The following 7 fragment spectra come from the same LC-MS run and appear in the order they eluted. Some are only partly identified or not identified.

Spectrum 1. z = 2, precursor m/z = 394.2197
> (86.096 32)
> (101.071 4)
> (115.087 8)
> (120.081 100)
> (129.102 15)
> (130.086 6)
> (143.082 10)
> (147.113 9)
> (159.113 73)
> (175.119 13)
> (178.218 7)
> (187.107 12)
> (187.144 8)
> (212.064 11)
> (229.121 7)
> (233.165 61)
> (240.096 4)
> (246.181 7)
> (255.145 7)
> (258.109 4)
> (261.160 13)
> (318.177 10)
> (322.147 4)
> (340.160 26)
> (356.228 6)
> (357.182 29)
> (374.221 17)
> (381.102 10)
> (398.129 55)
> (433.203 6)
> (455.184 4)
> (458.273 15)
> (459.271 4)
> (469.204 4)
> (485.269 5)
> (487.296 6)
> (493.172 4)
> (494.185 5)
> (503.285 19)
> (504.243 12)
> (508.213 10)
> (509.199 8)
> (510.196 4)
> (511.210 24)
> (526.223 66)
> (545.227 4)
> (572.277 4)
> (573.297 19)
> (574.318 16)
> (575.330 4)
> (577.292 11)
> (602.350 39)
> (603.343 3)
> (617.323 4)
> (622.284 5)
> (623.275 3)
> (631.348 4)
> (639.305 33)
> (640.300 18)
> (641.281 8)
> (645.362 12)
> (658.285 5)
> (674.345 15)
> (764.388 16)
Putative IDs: {"LTDVSPR": "80%"}
Peaks accounted for: [(86.096, "imm. L/I"), (175.119, "y1"), (187.144, "a2"), (255.145, "y2-NH3"), (458.273, "y4"), (573.297, "y5"), (674.345, "y6")]

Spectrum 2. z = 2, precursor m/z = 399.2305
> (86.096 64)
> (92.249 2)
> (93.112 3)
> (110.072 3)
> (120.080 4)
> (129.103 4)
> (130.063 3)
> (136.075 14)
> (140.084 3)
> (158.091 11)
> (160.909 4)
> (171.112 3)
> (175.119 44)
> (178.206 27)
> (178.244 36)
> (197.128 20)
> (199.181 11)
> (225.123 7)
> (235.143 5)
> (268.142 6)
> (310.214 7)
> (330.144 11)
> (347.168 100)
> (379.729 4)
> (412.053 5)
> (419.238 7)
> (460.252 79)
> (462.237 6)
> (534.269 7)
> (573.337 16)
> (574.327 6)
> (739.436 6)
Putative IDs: {"[Gln->pyro-Glu]-QLLLDGR": "60%"}
Peaks accounted for: [(86.096, "imm. L/I"), (158.091, "y1-NH3"), (175.119, "y1"), (197.128, "a2"), (225.123, "b2"), (310.214, "a3"), (330.144, "y3-NH3"), (347.168, "y3"), (460.252, "y4"), (573.337, "y5")]

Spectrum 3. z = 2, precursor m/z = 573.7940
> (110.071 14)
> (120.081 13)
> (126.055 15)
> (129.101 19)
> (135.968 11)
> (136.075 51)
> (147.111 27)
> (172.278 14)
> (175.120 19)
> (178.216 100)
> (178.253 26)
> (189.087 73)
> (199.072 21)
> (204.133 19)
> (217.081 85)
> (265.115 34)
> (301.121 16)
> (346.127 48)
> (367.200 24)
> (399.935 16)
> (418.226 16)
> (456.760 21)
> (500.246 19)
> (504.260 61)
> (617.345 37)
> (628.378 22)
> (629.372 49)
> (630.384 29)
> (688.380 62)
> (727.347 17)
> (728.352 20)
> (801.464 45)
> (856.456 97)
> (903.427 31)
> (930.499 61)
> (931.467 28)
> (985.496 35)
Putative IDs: no peptide assigned

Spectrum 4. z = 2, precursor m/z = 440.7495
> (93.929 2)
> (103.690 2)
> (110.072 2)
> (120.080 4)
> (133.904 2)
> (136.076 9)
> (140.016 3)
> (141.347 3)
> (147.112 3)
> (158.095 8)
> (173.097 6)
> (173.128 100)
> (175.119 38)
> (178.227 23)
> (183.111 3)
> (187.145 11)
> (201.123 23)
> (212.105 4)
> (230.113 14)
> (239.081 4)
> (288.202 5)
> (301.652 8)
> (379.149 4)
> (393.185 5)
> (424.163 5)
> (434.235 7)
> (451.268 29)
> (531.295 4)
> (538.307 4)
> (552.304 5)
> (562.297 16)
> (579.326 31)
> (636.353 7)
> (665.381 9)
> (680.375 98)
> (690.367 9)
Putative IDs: {"SLTQYLR": "90%"}
Elemental formula: C39H65N11O12; Calculated monoisotopic mass: 879.4814 Da; Bonds covered: 5 of 6; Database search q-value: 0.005; Residues whose order the peaks leave open: S1-L2
Peaks accounted for: [(136.076, "imm. Y"), (158.095, "y1-NH3"), (173.128, "a2"), (175.119, "y1"), (183.111, "b2-H2O"), (201.123, "b2"), (212.105, "int. TQ-H2O"), (230.113, "int. TQ"), (288.202, "y2"), (434.235, "y3-NH3"), (451.268, "y3"), (562.297, "y4-NH3"), (579.326, "y4"), (680.375, "y5")]

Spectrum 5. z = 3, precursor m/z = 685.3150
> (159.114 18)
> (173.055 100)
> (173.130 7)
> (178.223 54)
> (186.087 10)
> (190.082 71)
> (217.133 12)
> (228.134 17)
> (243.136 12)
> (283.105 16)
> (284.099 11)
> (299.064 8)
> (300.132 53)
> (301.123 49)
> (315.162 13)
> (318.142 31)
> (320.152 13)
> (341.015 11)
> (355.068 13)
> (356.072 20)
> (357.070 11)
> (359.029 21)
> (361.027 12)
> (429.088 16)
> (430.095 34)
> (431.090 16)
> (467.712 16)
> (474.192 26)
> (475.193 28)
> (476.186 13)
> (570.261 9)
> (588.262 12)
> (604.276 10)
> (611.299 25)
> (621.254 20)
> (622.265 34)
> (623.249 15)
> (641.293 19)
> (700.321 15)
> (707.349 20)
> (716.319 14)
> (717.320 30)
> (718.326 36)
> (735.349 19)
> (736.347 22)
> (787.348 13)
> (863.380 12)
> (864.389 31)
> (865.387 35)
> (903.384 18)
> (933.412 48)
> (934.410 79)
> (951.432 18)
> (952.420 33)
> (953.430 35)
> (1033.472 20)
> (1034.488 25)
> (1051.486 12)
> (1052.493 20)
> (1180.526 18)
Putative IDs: none found

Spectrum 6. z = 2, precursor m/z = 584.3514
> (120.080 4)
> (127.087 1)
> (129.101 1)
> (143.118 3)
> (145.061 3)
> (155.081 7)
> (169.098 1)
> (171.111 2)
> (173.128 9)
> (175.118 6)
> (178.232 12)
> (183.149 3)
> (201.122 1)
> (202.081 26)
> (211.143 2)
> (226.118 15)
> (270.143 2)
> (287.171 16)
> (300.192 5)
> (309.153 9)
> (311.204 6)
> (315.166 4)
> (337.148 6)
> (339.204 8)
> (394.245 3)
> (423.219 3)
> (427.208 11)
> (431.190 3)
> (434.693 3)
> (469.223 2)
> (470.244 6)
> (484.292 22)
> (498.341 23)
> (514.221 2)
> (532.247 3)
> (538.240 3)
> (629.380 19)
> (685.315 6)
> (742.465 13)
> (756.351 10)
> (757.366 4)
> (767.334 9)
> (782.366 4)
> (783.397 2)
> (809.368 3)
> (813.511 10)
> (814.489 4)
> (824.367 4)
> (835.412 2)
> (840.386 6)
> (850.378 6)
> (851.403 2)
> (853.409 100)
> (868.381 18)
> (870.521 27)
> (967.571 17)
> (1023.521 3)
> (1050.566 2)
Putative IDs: {"SIPGALMPILR": "98%"}
Elemental formula: C53H94N14O13S; Calculated monoisotopic mass: 1166.6846 Da; Bonds covered: 7 of 10; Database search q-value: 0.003; Residues whose order the peaks leave open: S1-I2, P8-L10
Peaks accounted for: [(173.128, "a2"), (175.118, "y1"), (201.122, "b2"), (226.118, "int. PGA"), (339.204, "int. IPGA"), (470.244, "int. PGALM"), (484.292, "y9^2"), (498.341, "y4"), (629.380, "y5"), (742.465, "y6"), (813.511, "y7"), (870.521, "y8"), (967.571, "y9")]

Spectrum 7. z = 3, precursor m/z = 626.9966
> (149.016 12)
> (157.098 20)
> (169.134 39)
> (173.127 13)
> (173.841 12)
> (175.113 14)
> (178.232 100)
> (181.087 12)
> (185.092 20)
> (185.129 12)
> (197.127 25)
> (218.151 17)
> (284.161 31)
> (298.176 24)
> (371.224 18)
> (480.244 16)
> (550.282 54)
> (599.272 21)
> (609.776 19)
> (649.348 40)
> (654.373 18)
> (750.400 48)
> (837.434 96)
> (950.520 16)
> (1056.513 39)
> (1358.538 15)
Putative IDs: no peptide assigned
Part of the spectrum fits: TTLTAAISATLSTVGSTSAK (3+, m/z 627.68): y2 218.151, y6 550.282, y7 649.348, y8 750.400, y9 837.434, y10 950.520

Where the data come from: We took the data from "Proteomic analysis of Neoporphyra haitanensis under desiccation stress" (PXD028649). Sample source (organism): Pyropia haitanensis. Conditions of this sample: material: thalli; treatment: desiccation to 5% relative water content. Protein cleavage by trypsin. Acquisition details: instrument Orbitrap Fusion Lumos, fragmentation HCD.